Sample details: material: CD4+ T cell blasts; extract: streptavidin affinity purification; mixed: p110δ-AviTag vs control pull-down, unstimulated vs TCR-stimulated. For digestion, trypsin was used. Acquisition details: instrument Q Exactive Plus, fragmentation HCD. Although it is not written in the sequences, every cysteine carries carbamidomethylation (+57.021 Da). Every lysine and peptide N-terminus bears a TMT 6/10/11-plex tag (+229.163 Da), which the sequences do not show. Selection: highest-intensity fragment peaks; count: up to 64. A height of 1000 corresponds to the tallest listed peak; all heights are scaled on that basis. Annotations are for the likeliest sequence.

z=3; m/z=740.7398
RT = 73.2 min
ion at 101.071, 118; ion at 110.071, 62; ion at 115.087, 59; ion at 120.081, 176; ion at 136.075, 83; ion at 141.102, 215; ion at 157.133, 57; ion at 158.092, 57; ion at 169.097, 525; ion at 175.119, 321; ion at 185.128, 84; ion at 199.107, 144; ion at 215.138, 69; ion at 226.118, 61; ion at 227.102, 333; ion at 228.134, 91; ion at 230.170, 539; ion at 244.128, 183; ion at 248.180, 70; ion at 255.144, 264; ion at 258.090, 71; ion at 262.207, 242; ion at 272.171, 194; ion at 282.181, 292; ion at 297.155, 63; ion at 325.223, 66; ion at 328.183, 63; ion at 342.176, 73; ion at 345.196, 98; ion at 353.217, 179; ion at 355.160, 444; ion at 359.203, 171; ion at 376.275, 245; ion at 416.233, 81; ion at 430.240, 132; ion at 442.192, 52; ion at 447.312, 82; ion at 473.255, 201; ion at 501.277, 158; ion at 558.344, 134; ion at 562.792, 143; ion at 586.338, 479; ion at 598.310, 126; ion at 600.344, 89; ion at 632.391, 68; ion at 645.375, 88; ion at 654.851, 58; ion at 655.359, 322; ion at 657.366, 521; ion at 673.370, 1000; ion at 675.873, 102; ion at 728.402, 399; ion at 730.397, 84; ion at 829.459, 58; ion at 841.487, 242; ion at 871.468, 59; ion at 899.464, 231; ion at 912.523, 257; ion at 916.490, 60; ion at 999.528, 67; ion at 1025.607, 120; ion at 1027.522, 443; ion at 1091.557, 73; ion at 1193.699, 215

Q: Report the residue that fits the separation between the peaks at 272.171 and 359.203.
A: A residue mass of 87.032, that of serine (S), matches the observed gap of 87.032.

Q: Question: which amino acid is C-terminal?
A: Residue: arginine (R).

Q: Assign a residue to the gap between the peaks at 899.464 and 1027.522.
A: It works out to 128.058, which fits glutamine (Q) (residue mass 128.059).

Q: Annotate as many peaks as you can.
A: 175.119 -> y1 +R, 272.171 -> y2 +P, 359.203 -> y3 +S, 430.240 -> y4 +A, 501.277 -> y5 +A, 600.344 -> y6 +V, 657.366 -> y7 +G, 728.402 -> y8 +A, 841.487 -> y9 +L, 912.523 -> y10 +A, 1025.607 -> y11 +L, 1193.699 -> y13 +PA, 345.196 -> b1 +D, 416.233 -> b2 +A, 473.255 -> b3 +G, 586.338 -> b4 +L, 673.370 -> b5 +S, 899.464 -> b7 +PE, 1027.522 -> b8 +Q, 158.092 -> y1-NH3, 255.144 -> y2-NH3, 342.176 -> y3-NH3, 655.359 -> b5-H2O, 558.344 -> a4, 645.375 -> a5, 871.468 -> a7, 999.528 -> a8, 141.102 -> int(PA-CO), 157.133 -> int(AL-CO), 169.097 -> int(PA), 185.128 -> int(AL), 199.107 -> int(PE-CO), 226.118 -> int(QP), 227.102 -> int(PE), 228.134 -> int(AGV), 282.181 -> int(PAL), 297.155 -> int(QPA), 353.217 -> int(PALA), 355.160 -> int(PEQ), 442.192 -> int(SPEQ), 101.071 -> Imm-Q, 230.170 -> tag ion

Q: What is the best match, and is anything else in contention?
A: DAGLSPEQPALALAGVAASPR
P(correct): 0.99

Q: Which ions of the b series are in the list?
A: b1, b2, b3, b4, b5, b7 and b8.

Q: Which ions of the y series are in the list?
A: y1, y2, y3, y4, y5, y6, y7, y8, y9, y10, y11 and y13.